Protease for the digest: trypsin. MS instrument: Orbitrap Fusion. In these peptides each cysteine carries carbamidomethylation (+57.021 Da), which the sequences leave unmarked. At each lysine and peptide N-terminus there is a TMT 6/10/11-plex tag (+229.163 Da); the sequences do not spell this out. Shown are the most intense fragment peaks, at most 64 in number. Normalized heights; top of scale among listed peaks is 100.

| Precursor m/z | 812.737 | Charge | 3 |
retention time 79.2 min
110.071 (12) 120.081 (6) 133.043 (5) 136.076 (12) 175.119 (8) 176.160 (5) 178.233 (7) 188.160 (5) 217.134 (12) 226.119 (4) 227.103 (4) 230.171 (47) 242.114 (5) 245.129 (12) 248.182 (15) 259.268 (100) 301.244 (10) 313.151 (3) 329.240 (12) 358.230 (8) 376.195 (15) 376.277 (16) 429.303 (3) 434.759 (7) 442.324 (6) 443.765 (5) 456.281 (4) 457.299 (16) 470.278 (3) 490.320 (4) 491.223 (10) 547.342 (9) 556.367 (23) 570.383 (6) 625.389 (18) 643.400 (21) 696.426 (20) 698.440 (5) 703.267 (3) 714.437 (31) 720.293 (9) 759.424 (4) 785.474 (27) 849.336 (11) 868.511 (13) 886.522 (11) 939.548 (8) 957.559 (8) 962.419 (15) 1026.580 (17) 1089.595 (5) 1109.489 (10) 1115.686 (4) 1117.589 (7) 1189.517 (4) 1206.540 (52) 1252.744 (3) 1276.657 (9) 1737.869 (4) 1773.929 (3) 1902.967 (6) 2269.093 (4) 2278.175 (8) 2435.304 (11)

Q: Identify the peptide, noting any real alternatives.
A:
- QVVSAATACIPFLENDDSNR (very high)

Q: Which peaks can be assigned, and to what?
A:
| m/z | ion |
|---|---|
| 120.081 | immonium F |
| 133.043 | immonium C(cam) |
| 175.119 | y1 |
| 217.134 | internal-PF-CO |
| 230.171 | tag ion |
| 245.129 | internal-PF |
| 358.230 | b1 |
| 376.195 | y3 |
| 429.303 | a2 |
| 457.299 | b2 |
| 491.223 | y4 |
| 556.367 | b3 |
| 625.389 | b4-H2O |
| 643.400 | b4 |
| 696.426 | b5-H2O |
| 703.267 | y6-NH3 |
| 714.437 | b5 |
| 720.293 | y6 |
| 785.474 | b6 |
| 849.336 | y7 |
| 868.511 | b7-H2O |
| 886.522 | b7 |
| 939.548 | b8-H2O |
| 957.559 | b8 |
| 962.419 | y8 |
| 1089.595 | a9 |
| 1109.489 | y9 |
| 1117.589 | b9 |
| 1189.517 | y10-NH3 |
| 1206.540 | y10 |

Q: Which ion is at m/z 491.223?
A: The peak at m/z 491.223 belongs to y4, i.e. the last 4 residues (DSNR), charge 1+.

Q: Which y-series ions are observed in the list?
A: y1, y3, y4, y6, y7, y8, y9 and y10.

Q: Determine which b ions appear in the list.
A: b1, b2, b3, b4, b5, b6, b7, b8 and b9.